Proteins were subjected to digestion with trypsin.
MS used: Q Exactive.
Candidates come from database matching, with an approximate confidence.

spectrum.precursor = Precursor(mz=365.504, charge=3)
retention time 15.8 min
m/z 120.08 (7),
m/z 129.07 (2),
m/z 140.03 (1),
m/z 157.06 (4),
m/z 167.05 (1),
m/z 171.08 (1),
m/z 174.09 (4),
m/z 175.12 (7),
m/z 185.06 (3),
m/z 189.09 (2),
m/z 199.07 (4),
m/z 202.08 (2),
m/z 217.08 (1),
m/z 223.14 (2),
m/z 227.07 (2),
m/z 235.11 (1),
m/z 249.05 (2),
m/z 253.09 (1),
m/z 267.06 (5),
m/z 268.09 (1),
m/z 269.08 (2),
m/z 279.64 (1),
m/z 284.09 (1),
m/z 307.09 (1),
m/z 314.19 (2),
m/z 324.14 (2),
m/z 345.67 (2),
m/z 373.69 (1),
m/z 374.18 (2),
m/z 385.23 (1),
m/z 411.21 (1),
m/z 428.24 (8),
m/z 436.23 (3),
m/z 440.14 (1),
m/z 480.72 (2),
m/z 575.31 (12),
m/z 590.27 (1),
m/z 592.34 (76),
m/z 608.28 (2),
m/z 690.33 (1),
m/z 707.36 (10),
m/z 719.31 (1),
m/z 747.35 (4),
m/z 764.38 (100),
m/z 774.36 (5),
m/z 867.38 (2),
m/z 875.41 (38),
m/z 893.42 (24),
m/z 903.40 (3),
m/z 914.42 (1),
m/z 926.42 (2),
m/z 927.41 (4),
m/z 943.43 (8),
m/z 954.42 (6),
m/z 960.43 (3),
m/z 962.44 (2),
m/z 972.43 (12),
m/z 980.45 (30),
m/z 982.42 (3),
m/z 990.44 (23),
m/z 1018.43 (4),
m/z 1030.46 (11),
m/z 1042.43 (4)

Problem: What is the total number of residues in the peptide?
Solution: The peptide has 9 residues.

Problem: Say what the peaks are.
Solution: y(1) = 175.12; y(3)++ = 223.14; y(5) = 707.36; y(6) = 764.38; y(7) = 893.42; y(8) = 980.45; b(2) = 202.08; y(2)-NH3 = 314.19; y(3)-NH3 = 428.24; y(4)-NH3 = 575.31; y(5)-NH3 = 690.33; y(5)-NH3++ = 345.67; y(6)-NH3 = 747.35; y(6)-H2O++ = 373.69; y(6)-NH3++ = 374.18; y(7)-H2O = 875.41; y(8)-H2O = 962.44; b(2)-NH3 = 185.06; a(2) = 174.09; int(SE-CO) = 189.09; int(SE-H2O) = 199.07; int(SE) = 217.08

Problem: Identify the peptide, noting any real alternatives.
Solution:
#1 NSEGDFNRR (firm, 99%)

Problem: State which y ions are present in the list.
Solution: y1, y3, y5, y6, y7 and y8.

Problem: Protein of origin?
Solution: TMEM205-like domain-containing protein (PF3D7_1237700, Q8I546), residues 90 to 98.

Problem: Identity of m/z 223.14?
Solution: m/z 223.14 is identified as y(3)++, representing the last 3 residues (NRR), charge 2+.

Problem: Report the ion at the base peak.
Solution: m/z 764.38 is due to y(6), that is, the last 6 residues (GDFNRR), charge 1+.